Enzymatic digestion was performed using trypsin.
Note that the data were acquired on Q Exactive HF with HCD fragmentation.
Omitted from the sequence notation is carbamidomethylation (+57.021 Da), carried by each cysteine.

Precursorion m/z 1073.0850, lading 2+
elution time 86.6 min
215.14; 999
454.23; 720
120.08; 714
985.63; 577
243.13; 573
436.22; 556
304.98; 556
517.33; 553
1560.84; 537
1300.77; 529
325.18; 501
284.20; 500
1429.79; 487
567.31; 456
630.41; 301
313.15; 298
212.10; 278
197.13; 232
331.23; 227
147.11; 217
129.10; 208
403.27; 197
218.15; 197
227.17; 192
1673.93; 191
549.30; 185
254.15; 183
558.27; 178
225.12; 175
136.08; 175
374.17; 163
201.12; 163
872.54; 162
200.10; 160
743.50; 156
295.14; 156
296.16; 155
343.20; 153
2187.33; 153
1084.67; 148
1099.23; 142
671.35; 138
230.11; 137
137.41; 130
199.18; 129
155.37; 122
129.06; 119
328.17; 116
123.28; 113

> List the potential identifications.
EIAGTLMESEVLEILSVLAK (0.99)

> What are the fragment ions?
int(AG) 129.06; y1-H2O 129.10; y1 147.11; int(IL-CO) 199.18; y2-NH3 201.12; int(AGT-H2O) 212.10; a2 215.14; y2 218.15; b2-H2O 225.12; int(IL) 227.17; int(AGT) 230.11; b2 243.13; int(VLA) 284.20; b3-H2O 296.16; y3 331.23; int(IAGT) 343.20; int(LME) 374.17; b5-H2O 454.23; y5 517.33; b6-H2O 567.31; y6 630.41; y7 743.50; y8 872.54; y9 985.63; y12 1300.77; y13 1429.79; y14 1560.84; y15 1673.93

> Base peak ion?
m/z 215.14 corresponds to a2, i.e. the first 2 residues (EI), charge 1+, minus CO.

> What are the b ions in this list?
b2.

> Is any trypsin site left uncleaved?
The peptide contains none.

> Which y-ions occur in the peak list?
y1, y2, y3, y5, y6, y7, y8, y9, y12, y13, y14 and y15.